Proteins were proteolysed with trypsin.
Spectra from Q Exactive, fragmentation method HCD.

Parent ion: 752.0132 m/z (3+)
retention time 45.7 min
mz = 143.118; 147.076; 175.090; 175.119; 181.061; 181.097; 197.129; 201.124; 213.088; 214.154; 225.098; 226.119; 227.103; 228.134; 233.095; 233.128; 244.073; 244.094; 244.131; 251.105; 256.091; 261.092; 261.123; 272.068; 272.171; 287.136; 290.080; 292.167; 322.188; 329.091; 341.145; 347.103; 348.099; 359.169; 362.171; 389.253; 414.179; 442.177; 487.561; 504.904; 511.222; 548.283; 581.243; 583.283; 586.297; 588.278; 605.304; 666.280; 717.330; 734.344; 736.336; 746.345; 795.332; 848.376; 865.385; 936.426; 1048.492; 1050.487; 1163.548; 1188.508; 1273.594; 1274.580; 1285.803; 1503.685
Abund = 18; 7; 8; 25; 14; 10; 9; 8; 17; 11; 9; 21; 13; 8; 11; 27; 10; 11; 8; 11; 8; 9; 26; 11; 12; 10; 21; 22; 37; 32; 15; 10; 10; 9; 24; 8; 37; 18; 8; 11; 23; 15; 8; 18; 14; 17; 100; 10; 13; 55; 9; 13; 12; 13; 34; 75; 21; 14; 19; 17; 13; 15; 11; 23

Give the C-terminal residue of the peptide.
Arginine, i.e. R.

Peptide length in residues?
Length: 20 residues.

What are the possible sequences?
EC[Carbamidomethyl]GIYKPDQGGIAMEGPEFR, 99%

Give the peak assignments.
175.119 (y1); 213.088 (PD internal); 226.119 (y3(2+)); 227.103 (PE internal); 228.134 (GGI internal); 233.095 (ME-CO internal); 244.094 (DQ internal); 261.092 (ME internal); 272.068 (b2-H2O); 290.080 (b2); 292.167 (YK internal); 322.188 (y2); 329.091 (b3-H2O); 341.145 (PDQ internal); 347.103 (b3); 442.177 (b4-H2O); 548.283 (y4); 588.278 (y5-NH3); 605.304 (y5); 734.344 (y6); 746.345 (precursor-NH3(3+)); 865.385 (y7); 936.426 (y8); 1163.548 (y11); 1188.508 (b11-NH3); 1273.594 (y12-H2O); 1274.580 (y12-NH3); 1503.685 (y14)

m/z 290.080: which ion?
m/z 290.080: b2, the first 2 residues (EC), charge 1+.

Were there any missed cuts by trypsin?
Missed cleavages: none.

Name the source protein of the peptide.
Calcium-transporting ATPase (MMYC01_205437, A0A175W4E8), residues 775 to 794.